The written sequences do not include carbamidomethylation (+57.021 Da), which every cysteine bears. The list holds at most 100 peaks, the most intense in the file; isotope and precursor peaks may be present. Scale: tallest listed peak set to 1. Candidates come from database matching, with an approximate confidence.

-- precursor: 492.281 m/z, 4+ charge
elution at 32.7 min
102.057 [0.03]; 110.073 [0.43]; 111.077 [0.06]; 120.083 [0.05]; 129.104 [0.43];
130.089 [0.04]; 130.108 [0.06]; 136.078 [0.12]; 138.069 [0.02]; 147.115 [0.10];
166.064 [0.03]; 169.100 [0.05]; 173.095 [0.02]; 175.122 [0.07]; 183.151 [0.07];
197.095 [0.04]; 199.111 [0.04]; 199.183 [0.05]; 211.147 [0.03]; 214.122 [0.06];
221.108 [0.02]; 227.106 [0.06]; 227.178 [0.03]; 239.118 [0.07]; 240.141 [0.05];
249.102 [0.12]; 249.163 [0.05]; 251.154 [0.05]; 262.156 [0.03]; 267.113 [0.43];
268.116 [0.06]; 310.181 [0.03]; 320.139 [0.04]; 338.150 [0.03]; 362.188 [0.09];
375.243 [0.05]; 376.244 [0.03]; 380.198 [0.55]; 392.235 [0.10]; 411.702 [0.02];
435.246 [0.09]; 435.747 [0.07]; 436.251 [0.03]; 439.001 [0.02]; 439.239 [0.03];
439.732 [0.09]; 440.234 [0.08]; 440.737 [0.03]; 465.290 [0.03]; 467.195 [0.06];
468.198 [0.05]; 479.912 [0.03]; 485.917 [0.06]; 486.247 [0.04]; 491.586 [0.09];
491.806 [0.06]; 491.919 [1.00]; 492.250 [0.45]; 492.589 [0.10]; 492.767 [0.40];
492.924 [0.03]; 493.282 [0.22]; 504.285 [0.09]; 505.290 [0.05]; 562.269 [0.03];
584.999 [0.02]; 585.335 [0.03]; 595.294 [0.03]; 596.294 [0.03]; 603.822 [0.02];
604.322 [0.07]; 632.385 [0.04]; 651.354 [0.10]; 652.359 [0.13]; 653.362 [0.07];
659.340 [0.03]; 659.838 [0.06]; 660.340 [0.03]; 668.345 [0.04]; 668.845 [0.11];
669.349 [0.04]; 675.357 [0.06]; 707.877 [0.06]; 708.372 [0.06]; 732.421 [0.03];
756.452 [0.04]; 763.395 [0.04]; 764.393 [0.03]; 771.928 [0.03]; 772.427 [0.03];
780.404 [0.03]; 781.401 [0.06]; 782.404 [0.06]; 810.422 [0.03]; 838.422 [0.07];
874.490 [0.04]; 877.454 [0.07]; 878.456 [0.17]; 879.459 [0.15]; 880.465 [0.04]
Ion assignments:
- Imm-E, 102.057
- y1, 175.122
- b2-NH3, 197.095
- b2, 214.122
- y15++++, 439.001
- y15+++, 584.999
- y15+++ iso1, 585.335
- y5, 632.385
- y11++, 659.340
- y12++, 707.877
- y12++ iso1, 708.372
- y13++, 771.928
- y13++ iso1, 772.427
- y7, 874.490
Assignment: VNPIKPSNELNQTEVKR - 0.90
Modified residues: none | Formula: C84H144N26O28 | Theoretical neutral mass: 1965.0643 Da | Share of listed intensity explained: 6% | Source protein: Formamidopyrimidine-DNA glycosylase (mutM, A0A1D2JZZ8) | Position in protein: 185-201 | Precursor neutral mass: 1965.095 Da
Looks chimeric with: HEAEKPEFEISR (3+, m/z 491.25): y2 262.156, b2 267.113, b3 338.150, y3 375.243, b4 467.195, y4 504.285, b5 595.294, y5 651.354, y6 780.404, y7 877.454

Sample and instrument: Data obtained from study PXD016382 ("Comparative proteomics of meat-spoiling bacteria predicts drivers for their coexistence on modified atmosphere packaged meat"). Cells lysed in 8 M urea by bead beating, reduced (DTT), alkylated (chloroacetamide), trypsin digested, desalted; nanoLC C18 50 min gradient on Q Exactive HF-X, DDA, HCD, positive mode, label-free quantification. Sample details: material: bacterial cells; medium: meat simulation medium; time: exponential growth phase. The protease used was trypsin. Fragmentation: HCD; instrument: Q Exactive HF-X.